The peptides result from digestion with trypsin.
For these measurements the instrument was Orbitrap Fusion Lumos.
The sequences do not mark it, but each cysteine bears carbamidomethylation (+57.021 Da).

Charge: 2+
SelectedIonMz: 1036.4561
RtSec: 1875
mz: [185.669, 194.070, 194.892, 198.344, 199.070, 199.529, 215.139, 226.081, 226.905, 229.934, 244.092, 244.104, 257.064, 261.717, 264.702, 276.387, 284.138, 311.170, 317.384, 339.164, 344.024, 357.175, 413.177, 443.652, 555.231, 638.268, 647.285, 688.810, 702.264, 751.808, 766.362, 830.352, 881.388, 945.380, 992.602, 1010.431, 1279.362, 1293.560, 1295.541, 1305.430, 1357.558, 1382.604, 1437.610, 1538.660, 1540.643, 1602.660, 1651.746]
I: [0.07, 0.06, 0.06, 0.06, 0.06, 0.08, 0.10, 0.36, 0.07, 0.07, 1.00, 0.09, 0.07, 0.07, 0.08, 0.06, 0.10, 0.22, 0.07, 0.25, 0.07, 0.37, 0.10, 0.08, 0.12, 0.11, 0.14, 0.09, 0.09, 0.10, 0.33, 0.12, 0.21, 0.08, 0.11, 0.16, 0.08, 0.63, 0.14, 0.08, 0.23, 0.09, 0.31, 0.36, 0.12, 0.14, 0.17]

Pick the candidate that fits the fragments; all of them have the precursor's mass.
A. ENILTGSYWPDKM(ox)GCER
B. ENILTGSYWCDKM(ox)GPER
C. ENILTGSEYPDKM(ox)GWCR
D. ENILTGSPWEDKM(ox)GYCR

Candidate D.

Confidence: near certain
Peak identities:
555.231 y4
702.264 y5
830.352 y6
945.380 y7
1357.558 y10
1602.660 y13
244.092 b2
357.175 b3
638.268 y5-CH4SO
766.362 y6-CH4SO
881.388 y7-CH4SO
1010.431 y8-CH4SO
1293.560 y10-CH4SO
1437.610 y12-CH4SO
1538.660 y13-CH4SO
1651.746 y14-CH4SO
226.081 b2-H2O
339.164 b3-H2O
413.177 internal PWE